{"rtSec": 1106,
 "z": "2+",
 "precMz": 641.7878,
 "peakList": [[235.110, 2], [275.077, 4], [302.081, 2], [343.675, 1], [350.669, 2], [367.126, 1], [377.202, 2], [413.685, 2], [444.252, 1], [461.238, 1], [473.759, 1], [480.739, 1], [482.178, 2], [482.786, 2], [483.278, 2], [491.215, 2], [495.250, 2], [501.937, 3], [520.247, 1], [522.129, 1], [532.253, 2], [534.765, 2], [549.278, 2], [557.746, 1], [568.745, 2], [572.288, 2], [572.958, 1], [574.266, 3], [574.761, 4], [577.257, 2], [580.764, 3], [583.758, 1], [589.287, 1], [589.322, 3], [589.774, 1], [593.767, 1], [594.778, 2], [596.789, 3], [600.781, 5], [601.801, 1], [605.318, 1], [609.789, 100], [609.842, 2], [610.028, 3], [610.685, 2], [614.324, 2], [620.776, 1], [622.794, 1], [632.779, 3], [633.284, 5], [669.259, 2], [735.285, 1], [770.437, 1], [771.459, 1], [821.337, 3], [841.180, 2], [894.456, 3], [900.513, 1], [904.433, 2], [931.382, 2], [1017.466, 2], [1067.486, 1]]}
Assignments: b3 (302.081), y4-NH3 (532.253), y8++ (534.765), y4 (549.278), parent-CH4SO++ (609.789), y5-CH4SO (614.324), parent-H2O++ (632.779), parent-NH3++ (633.284)
Plausible peptides:
1. C(pyrocam)ASFRENM(ox)LR	long shot

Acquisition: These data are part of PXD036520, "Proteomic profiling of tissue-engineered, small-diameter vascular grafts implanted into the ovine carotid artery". Biological source: Ovis aries. Protease for the digest: trypsin. Instrument used: timsTOF Pro.